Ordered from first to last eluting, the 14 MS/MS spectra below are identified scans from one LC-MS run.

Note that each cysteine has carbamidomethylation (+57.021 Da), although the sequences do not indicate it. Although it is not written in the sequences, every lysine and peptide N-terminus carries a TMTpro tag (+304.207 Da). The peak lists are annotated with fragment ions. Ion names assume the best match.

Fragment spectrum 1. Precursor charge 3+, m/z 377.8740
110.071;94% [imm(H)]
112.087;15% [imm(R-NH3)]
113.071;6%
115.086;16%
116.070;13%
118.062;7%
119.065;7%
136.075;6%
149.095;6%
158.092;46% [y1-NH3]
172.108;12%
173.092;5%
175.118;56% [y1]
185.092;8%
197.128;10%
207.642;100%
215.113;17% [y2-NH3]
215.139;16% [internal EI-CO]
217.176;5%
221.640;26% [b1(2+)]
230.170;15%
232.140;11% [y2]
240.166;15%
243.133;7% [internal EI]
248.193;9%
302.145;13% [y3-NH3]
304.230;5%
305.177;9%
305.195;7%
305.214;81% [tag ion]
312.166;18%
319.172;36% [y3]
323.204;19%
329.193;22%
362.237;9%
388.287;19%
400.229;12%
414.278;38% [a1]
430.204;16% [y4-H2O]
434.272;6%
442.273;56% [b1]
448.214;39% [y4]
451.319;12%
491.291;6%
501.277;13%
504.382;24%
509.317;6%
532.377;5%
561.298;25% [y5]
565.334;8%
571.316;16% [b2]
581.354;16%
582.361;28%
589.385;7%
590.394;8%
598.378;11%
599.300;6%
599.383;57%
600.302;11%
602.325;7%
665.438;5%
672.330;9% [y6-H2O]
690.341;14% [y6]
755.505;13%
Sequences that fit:
#1 HEIESGR (confidence 0.99)

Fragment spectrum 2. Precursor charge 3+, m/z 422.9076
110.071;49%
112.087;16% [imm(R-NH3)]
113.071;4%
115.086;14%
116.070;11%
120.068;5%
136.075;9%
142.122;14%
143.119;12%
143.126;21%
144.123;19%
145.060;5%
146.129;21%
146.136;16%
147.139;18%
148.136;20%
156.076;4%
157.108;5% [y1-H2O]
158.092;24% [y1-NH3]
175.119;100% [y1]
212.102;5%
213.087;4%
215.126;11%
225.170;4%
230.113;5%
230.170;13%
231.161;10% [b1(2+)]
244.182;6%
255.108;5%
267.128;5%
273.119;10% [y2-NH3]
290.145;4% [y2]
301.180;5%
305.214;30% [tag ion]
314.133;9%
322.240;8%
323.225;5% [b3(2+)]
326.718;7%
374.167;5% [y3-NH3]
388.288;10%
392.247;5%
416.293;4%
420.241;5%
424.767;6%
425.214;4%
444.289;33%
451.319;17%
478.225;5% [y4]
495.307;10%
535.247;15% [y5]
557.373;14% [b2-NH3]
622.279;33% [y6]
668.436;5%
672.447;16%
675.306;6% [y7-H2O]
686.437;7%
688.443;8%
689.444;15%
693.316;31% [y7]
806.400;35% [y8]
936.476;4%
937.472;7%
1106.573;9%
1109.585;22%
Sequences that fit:
#1 RLASGSTDR (confidence 0.99)

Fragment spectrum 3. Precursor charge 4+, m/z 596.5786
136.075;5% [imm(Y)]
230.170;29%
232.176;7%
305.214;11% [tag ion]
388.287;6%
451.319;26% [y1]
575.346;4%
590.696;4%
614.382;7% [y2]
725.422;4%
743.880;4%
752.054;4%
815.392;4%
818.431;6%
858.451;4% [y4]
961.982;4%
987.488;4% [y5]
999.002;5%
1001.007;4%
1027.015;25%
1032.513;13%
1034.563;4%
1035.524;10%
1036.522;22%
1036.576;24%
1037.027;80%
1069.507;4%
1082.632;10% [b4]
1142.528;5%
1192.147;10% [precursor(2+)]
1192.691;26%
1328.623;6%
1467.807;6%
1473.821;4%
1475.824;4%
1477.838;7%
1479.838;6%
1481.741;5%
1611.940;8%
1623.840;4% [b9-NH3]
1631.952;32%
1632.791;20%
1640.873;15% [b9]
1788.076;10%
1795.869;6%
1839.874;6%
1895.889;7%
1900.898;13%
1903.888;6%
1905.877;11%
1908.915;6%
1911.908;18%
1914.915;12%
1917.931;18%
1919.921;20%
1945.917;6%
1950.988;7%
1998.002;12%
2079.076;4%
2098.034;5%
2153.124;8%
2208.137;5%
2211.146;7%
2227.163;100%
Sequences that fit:
#1 KESEASREDEYK (confidence 0.90)

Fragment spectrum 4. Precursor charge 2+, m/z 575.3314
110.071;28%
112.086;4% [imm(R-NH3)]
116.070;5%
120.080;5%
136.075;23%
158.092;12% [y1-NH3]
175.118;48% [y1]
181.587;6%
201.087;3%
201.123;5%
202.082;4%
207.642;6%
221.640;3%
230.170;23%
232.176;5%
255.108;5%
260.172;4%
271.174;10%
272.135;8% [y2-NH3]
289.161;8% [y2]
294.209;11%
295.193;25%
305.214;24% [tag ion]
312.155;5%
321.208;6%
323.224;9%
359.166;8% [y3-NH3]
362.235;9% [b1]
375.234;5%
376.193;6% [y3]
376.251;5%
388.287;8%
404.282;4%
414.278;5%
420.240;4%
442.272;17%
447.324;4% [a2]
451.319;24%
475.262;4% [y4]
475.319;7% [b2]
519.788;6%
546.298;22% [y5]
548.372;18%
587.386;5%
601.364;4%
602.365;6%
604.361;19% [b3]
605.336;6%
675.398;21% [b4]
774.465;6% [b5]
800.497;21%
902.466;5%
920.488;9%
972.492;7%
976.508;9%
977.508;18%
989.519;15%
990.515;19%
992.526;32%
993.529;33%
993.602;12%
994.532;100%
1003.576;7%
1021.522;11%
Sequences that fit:
#1 GLEAVSNR (confidence 0.99)

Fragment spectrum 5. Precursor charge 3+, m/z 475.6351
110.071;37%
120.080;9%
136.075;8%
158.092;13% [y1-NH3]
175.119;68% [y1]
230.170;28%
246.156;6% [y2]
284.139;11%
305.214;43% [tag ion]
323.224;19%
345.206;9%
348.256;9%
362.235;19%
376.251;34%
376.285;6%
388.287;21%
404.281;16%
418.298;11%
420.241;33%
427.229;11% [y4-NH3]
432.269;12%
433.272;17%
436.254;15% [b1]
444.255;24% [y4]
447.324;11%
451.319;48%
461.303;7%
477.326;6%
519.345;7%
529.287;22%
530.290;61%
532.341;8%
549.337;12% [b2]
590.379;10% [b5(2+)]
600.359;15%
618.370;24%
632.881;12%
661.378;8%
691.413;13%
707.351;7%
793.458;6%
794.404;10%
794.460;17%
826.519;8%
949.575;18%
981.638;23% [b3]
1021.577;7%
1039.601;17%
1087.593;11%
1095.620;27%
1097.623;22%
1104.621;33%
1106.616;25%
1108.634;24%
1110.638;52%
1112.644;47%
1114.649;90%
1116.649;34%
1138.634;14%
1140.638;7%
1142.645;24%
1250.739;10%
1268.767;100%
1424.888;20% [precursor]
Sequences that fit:
#1 MLKPTAR (confidence 0.90)

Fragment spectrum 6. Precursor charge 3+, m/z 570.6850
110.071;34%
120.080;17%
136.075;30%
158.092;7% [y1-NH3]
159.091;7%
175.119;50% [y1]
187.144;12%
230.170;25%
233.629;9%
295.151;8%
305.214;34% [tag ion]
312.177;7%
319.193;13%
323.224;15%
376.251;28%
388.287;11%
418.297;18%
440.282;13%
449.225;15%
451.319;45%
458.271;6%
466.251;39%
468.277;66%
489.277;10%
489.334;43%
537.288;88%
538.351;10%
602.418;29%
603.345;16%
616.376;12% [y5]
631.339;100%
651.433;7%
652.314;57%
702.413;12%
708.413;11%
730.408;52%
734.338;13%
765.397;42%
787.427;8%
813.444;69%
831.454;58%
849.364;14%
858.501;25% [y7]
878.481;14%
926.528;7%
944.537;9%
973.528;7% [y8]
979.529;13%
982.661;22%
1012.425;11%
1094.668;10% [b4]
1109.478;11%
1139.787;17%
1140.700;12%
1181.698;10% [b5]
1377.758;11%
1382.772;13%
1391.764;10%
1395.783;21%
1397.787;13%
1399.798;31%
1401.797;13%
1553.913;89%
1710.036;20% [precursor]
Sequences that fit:
#1 KDLESLIQR (confidence 0.90)
Likely co-fragmented peptide: YYVTIIDAPGHR, 3+, precursor 570.32. Ions: y2 (312.177), y4 (466.251), y5 (537.288), b2 (631.339), y6 (652.314), b3 (730.408), y7 (765.397), b4 (831.454), y8 (878.481), b5 (944.537), y9 (979.529)

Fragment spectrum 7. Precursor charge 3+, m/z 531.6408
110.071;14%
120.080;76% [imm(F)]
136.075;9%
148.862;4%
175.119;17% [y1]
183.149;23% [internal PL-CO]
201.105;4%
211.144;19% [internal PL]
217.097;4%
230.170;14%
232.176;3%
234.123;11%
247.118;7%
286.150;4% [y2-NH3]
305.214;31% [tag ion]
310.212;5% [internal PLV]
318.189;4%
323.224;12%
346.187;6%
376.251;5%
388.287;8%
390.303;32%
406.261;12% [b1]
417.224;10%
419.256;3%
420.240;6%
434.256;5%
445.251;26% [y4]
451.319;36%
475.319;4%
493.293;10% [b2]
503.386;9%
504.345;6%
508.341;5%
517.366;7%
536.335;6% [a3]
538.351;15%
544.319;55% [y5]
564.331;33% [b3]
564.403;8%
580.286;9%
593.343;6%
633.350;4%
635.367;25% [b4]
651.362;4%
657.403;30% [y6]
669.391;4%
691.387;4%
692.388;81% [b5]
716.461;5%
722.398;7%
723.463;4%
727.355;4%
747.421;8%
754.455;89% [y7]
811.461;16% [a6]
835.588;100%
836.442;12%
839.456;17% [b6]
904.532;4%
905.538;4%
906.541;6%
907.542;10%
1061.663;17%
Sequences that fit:
#1 TSAAGFPLVAAQR (confidence 0.99)

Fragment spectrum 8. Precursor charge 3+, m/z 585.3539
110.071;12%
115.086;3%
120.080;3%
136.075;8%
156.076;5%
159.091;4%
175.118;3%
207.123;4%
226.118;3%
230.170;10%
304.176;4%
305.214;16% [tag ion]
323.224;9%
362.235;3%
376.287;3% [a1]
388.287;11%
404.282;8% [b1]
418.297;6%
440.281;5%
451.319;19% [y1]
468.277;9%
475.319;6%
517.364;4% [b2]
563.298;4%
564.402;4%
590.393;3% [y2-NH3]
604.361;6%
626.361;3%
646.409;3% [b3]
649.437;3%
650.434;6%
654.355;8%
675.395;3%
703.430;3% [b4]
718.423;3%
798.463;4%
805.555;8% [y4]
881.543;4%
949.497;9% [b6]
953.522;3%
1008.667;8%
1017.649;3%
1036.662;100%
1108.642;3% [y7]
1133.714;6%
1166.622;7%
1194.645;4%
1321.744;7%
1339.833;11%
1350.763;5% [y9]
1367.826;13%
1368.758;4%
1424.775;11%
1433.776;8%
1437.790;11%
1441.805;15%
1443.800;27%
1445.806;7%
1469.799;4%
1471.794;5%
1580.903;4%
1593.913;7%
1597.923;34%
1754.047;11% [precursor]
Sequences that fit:
#1 VLEGMDVVRK (confidence 0.90)

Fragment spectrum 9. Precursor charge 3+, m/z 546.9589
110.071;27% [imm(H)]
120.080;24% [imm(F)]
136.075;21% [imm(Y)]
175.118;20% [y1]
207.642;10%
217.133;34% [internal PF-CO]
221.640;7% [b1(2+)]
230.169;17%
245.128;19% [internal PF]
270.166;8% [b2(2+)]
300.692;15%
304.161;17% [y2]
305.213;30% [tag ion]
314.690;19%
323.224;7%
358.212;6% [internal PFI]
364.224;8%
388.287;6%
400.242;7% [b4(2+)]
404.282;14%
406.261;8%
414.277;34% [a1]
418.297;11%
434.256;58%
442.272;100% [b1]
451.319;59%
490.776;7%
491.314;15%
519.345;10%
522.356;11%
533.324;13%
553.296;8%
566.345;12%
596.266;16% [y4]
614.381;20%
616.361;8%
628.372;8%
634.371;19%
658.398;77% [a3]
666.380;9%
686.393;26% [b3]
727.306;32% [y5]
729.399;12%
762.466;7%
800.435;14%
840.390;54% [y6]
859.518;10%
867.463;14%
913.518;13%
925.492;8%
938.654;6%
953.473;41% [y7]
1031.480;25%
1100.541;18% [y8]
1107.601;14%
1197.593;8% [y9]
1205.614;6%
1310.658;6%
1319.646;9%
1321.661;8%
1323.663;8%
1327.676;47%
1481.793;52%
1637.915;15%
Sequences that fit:
#1 HPFILMYEER (confidence 0.99)

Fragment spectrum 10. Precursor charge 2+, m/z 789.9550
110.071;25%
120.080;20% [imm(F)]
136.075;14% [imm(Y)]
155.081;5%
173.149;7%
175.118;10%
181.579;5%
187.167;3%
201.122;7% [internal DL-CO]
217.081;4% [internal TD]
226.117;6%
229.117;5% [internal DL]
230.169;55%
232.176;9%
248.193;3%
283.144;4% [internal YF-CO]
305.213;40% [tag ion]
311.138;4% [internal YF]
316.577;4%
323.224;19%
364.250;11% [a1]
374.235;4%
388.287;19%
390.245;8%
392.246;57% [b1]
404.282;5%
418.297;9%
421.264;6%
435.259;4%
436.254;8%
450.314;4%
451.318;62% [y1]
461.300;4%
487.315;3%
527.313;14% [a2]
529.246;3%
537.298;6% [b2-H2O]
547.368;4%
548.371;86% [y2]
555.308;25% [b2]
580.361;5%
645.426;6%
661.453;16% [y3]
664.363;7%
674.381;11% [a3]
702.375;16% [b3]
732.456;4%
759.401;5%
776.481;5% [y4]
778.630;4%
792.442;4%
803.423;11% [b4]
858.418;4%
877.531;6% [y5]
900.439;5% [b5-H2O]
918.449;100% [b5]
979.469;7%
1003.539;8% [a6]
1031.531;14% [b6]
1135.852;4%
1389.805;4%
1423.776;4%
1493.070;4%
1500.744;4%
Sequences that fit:
#1 SYFTDLPK (confidence 0.99)
Likely co-fragmented peptide: MLDAEDIVGTARPDEK, 3+, precursor 790.09. Ions: y2 (580.361), b3 (664.363), y4 (792.442), b6 (979.469), y10 (1389.805)

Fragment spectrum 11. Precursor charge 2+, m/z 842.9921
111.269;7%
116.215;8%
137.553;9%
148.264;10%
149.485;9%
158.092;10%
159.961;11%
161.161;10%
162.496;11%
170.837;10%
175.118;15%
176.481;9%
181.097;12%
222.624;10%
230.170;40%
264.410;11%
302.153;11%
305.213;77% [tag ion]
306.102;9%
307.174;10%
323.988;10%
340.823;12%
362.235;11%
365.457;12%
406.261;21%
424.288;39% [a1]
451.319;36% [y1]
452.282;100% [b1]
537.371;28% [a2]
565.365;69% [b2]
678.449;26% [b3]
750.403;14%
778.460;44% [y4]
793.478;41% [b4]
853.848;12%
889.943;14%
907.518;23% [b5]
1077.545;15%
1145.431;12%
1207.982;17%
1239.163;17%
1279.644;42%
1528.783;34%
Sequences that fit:
#1 FLIDNPTEK (confidence 0.98)

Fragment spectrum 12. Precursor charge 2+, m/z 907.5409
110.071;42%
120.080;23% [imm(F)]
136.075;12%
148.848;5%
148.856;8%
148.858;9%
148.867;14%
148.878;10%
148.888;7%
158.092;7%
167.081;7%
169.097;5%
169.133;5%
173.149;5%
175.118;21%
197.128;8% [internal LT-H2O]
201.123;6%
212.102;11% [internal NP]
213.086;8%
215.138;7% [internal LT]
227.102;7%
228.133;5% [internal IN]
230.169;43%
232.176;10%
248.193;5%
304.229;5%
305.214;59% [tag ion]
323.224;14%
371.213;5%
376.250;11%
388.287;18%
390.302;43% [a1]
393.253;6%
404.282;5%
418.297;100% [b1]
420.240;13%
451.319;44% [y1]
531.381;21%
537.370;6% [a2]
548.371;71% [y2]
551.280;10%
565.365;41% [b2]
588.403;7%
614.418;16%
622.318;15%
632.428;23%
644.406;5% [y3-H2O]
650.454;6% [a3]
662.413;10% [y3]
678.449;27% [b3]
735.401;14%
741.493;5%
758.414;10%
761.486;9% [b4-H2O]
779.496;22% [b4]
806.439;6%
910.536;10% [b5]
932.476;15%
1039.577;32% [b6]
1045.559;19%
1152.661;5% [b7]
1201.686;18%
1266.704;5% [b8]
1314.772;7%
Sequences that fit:
#1 LFLTMEINPK (confidence 0.99)

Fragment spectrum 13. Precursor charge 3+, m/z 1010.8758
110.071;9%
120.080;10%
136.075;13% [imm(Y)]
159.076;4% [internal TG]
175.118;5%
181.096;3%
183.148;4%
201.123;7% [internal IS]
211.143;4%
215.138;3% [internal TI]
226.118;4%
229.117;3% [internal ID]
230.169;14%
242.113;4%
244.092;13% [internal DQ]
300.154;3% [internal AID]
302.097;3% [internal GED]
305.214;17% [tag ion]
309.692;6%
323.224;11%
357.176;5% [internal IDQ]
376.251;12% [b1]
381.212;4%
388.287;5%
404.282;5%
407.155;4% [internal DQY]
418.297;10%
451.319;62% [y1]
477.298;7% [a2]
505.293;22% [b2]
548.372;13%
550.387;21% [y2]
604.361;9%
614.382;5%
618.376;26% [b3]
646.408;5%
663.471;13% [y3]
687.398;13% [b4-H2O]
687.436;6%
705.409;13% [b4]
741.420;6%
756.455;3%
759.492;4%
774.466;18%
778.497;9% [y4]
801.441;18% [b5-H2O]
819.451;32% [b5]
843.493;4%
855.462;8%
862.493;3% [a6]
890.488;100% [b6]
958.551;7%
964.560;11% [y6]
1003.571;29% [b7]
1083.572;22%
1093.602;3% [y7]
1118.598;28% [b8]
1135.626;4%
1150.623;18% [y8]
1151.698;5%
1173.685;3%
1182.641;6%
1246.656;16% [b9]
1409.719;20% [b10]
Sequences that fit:
#1 AEISNAIDQYVTGTIGEGEDLVK (confidence 0.99)

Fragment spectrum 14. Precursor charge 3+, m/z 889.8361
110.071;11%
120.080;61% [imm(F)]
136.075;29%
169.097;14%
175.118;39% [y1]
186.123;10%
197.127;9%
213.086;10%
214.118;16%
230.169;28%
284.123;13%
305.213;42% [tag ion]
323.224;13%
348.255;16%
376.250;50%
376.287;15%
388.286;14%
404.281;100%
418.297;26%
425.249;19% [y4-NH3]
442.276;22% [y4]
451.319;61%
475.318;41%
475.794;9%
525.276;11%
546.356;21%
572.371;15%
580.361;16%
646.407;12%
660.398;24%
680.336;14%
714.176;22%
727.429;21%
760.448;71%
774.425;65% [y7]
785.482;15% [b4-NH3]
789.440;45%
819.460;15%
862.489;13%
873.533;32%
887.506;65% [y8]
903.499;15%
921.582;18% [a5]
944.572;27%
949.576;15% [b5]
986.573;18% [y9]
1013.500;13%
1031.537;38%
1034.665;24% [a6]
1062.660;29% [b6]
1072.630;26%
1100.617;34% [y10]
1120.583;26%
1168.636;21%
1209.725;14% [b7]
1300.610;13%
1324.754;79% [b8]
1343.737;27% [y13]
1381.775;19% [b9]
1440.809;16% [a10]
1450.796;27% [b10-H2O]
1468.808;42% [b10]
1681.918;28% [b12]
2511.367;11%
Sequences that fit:
#1 RDILFLFDGSVNVLGQFPAVR (confidence 0.99)

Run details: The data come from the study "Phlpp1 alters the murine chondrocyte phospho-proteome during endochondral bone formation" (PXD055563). Species sampled: Mus musculus. The study asks whether the phosphatases Phlpp1 and Phlpp2 regulate endochondral ossification and how their loss changes chondrocyte signaling. Chondrocytes from wild type, Phlpp1-/-, Phlpp2-/- and Phlpp1/2 double knockout mice were profiled by TMTpro-multiplexed total and phospho-proteomics, alongside transcriptomics. Conditions of this sample: material: chondrocytes; extract: total protein (unenriched); fraction: 11. Cleavage enzyme: trypsin. The spectra were recorded on Orbitrap Fusion Lumos.